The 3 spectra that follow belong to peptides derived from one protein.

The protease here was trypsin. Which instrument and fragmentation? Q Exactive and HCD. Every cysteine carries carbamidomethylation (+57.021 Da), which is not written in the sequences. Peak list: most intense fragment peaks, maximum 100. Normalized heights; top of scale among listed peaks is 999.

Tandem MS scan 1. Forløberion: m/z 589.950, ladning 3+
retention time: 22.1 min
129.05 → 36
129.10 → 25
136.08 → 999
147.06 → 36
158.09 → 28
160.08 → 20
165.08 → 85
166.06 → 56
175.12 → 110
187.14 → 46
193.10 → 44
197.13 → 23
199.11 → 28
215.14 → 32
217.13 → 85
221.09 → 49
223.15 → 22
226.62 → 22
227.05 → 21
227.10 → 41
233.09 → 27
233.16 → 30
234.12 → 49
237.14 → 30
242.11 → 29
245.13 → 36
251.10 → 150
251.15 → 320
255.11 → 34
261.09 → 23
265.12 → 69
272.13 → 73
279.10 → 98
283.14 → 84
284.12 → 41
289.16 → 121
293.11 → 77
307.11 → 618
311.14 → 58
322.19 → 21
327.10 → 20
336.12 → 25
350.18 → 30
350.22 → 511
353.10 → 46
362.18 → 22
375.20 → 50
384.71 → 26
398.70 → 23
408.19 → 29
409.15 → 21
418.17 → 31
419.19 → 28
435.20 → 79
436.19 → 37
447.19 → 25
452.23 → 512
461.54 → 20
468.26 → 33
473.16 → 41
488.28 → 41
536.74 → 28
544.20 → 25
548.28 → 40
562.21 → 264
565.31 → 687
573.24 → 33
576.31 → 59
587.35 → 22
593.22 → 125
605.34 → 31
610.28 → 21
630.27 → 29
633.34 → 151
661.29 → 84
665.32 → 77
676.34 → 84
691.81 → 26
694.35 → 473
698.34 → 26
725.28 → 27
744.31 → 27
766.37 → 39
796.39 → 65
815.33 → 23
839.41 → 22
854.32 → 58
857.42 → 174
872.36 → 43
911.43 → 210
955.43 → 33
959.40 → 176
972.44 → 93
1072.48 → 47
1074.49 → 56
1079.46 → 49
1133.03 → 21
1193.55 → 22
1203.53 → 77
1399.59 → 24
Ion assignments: y1 175.12 | y2 289.16 | y3 452.23 | y3 2+ 226.62 | y4 565.31 | y5 694.35 | y6 857.42 | y7 972.44 | y10 2+ 661.29 | b2 251.15 | b3 350.22 | b5 576.31 | b6 633.34 | b7 796.39 | b7 2+ 398.70 | b8 911.43 | b9 1074.49 | b10 1203.53 | y1-NH3 158.09 | y2-NH3 272.13 | y3-NH3 435.20 | y4-NH3 548.28 | y5-H2O 676.34 | y6-H2O 839.41 | a2 223.15 | a6 605.34 | GY-CO internal 193.10 | VP internal 197.13 | PE-CO internal 199.11 | GY internal 221.09 | PE internal 227.10 | HV internal 237.14 | YD-CO internal 251.10 | YE-CO internal 265.12 | YD internal 279.10 | PEG internal 284.12 | YE internal 293.11 | GYD internal 336.12 | PEGY internal 447.19 | PEGYD internal 562.21 | PEGYDY internal 725.28 | imm(Y) 136.08
Rank 1: IHVPEGYDYELYNR
Conf.: 0.99
Likely also present: SGPFYFISGANGHCEK [z=3] - b3 242.11 | y4 573.24 | y5 630.27 | y6 744.31 | y8 872.36 | y9 959.40

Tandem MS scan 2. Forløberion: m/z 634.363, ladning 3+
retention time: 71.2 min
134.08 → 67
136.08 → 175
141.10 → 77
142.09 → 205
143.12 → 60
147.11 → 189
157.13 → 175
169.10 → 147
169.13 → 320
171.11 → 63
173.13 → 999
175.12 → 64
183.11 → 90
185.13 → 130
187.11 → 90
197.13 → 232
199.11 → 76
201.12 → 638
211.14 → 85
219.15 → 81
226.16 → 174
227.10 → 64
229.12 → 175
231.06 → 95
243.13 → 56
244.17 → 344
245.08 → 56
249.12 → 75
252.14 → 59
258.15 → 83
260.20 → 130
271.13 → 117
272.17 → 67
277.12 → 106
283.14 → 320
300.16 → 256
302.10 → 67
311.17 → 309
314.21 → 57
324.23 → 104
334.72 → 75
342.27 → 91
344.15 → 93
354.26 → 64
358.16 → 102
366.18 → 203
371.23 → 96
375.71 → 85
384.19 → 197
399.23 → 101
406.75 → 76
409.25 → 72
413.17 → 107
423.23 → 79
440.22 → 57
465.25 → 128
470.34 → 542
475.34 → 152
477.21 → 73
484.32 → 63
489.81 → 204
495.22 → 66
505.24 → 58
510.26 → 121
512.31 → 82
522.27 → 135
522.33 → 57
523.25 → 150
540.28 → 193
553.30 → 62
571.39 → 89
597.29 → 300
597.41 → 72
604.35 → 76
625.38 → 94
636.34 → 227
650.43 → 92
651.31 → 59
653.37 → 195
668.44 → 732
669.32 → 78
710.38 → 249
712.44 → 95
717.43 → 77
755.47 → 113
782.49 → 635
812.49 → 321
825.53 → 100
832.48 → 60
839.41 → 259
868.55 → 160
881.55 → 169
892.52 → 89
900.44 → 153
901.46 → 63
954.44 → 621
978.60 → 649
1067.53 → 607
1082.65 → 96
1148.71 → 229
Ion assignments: y1 147.11 | y2 260.20 | y4 470.34 | y5 571.39 | y6 668.44 | y6 2+ 334.72 | y7 782.49 | y8 881.55 | y9 978.60 | y9 2+ 489.81 | y11 1148.71 | b1 142.09 | b2 271.13 | y6-H2O 650.43 | a2 243.13 | TVG internal 258.15 | PAN internal 283.14 | PVN internal 311.17 | PLL internal 324.23 | TVGL internal 371.23 | PANT internal 384.19 | PTPL internal 409.25 | PTPLL internal 522.33 | PANTVG internal 540.28
Rank 1: (ac)-VEPANTVGLPVNPTPLLK
Conf.: 0.99

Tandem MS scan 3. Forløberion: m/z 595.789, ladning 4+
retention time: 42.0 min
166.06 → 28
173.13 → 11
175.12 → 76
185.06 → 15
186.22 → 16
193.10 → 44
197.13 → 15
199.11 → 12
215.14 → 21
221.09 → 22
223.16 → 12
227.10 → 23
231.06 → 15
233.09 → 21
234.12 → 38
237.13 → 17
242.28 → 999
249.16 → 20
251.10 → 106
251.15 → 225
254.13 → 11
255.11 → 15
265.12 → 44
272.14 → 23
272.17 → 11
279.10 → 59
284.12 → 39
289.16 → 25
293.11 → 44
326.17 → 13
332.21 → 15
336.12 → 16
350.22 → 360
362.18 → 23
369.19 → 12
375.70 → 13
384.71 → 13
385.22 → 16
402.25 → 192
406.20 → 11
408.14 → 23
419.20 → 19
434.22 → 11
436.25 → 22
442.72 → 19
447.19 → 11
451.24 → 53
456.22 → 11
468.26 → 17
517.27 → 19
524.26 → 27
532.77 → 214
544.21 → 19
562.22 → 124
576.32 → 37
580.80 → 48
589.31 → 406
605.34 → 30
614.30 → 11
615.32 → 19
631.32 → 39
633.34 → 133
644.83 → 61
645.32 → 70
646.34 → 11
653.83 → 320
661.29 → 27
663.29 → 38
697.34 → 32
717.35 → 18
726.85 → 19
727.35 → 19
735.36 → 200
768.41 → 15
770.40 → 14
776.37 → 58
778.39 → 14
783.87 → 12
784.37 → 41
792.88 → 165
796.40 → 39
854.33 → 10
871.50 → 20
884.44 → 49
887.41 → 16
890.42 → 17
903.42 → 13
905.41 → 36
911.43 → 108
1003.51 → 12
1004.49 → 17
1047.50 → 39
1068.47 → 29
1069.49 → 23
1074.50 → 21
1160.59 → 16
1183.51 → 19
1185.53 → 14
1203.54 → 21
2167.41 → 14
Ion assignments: y1 175.12 | y2 289.16 | y3 402.25 | y4 517.27 | y5 631.32 | y7 2+ 451.24 | y8 2+ 532.77 | y9 2+ 589.31 | y10 2+ 653.83 | y11 2+ 735.36 | y12 2+ 792.88 | b2 251.15 | b3 350.22 | b5 576.32 | b6 633.34 | b7 796.40 | b8 911.43 | b8 2+ 456.22 | b9 1074.50 | b10 1203.54 | y2-NH3 272.14 | y3-NH3 385.22 | y5-NH3 614.30 | y6-NH3 770.40 | y7-NH3 884.44 | y7-NH3 2+ 442.72 | y8-NH3 1047.50 | y8-NH3 2+ 524.26 | y9-NH3 1160.59 | y9-NH3 2+ 580.80 | y10-H2O 2+ 644.83 | y10-NH3 2+ 645.32 | y11-NH3 2+ 726.85 | y12-H2O 2+ 783.87 | y12-NH3 2+ 784.37 | b3-H2O 332.21 | b6-H2O 615.32 | b7-H2O 778.39 | b10-H2O 1185.53 | a2 223.16 | a6 605.34 | a7 768.41 | GY-CO internal 193.10 | VP internal 197.13 | PE-CO internal 199.11 | GY internal 221.09 | PE internal 227.10 | HV internal 237.13 | YD-CO internal 251.10 | YE-CO internal 265.12 | YD internal 279.10 | PEG internal 284.12 | YE internal 293.11 | VPE internal 326.17 | GYD internal 336.12 | YEL internal 406.20 | DYE internal 408.14 | YNR internal 434.22 | PEGY internal 447.19 | PEGYD internal 562.22 | y11-NH3 2+ isotope 727.35
Rank 1: IHVPEGYDYELYNRNDINR
Conf.: 0.99

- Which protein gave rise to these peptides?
  UDP-arabinopyranose mutase 2 (RGP2, Q9LFW1, Arabidopsis thaliana).

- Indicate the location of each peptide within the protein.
  VEPANTVGLPVNPTPLLK (2-19), IHVPEGYDYELYNR (59-72), IHVPEGYDYELYNRNDINR (59-77).

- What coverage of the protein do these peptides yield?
  37 of 360 residues, which is 10%.